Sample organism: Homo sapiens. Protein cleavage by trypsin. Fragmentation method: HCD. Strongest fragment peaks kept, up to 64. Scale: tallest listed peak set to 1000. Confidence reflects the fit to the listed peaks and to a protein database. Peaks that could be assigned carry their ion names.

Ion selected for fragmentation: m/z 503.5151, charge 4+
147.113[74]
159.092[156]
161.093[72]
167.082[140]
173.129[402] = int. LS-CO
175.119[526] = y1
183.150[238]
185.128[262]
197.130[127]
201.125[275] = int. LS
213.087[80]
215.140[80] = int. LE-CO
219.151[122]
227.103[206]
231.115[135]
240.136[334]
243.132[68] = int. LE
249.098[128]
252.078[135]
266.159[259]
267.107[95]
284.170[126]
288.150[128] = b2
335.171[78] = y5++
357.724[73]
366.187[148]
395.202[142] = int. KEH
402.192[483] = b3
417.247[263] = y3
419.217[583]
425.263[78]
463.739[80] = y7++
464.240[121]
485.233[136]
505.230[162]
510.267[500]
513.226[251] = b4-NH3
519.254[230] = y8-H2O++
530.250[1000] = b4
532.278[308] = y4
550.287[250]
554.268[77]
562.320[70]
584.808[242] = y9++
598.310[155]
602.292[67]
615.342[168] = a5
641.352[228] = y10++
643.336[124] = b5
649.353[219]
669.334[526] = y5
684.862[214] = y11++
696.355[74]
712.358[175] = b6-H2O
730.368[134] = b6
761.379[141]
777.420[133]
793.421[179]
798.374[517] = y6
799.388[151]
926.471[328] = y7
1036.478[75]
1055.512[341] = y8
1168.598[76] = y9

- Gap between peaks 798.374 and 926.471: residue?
  The separation is 128.097, consistent with lysine (K) at residue mass 128.095.

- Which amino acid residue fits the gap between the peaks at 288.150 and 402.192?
  The separation is 114.042, consistent with asparagine (N) at residue mass 114.043.

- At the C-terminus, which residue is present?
  Arginine [R].

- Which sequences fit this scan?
  RMNQLSLLEKEHDLER
Probability: 0.99

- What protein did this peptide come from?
  EH domain-binding protein 1 (EHBP1, Q8NDI1), residues 1132 to 1147.

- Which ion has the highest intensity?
  m/z 530.250 is b4: the first 4 residues (RMNQ), charge 1+.

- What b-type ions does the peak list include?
  b2, b3, b4, b5 and b6.

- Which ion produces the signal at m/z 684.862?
  m/z 684.862 is assigned as y11++, that is, the last 11 residues (SLLEKEHDLER), charge 2+.